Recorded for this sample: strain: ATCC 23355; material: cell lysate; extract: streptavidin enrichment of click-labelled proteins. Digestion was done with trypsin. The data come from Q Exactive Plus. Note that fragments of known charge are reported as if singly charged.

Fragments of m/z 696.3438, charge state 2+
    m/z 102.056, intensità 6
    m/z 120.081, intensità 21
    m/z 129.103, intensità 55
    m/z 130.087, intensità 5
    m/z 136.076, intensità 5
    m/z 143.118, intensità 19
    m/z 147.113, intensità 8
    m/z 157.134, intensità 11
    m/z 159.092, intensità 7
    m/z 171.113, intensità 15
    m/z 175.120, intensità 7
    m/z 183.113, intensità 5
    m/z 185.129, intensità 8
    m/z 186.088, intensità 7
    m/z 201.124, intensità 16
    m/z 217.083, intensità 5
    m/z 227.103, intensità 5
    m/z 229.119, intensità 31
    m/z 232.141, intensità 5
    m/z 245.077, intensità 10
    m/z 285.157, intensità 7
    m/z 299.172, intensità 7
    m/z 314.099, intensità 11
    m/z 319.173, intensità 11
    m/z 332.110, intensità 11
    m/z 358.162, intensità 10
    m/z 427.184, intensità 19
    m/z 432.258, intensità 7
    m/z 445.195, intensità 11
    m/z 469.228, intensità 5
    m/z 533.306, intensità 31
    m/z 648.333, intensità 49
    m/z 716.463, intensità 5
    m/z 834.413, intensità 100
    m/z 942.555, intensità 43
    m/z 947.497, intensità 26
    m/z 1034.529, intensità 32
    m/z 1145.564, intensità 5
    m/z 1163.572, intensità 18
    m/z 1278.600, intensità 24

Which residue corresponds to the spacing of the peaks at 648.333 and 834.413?
Gap: 186.080 | Match: tryptophan (W) | Residue mass: 186.079

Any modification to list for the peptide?
No modifications to list.

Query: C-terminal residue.
R, that is, arginine.

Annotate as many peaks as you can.
y1 +R (175.120), y2 +G (232.141), y3 +S (319.173), y4 +L (432.258), y5 +T (533.306), y6 +D (648.333), y7 +W (834.413), y8 +L (947.497), y9 +S (1034.529), y10 +E (1163.572), y11 +D (1278.600), b2 +ID (229.119), b3 +E (358.162), b4 +S (445.195), y10-H2O (1145.564), b4-H2O (427.184), a2 (201.124), ES internal (217.083), DE internal (245.077), DES-H2O internal (314.099), DES internal (332.110), E immonium (102.056), W immonium (159.092)

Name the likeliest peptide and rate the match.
{"IDESLWDTLSGR": 0.99}

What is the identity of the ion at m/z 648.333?
What appears at m/z 648.333 is y6, namely the last 6 residues (DTLSGR), charge 1+.

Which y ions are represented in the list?
y1, y2, y3, y4, y5, y6, y7, y8, y9, y10 and y11.

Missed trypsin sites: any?
No site was missed.

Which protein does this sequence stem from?
Glucose-6-phosphate 1-dehydrogenase (zwf, A0A144H1I3), residues 74 to 85 (not unique: other genes encoding it, 1).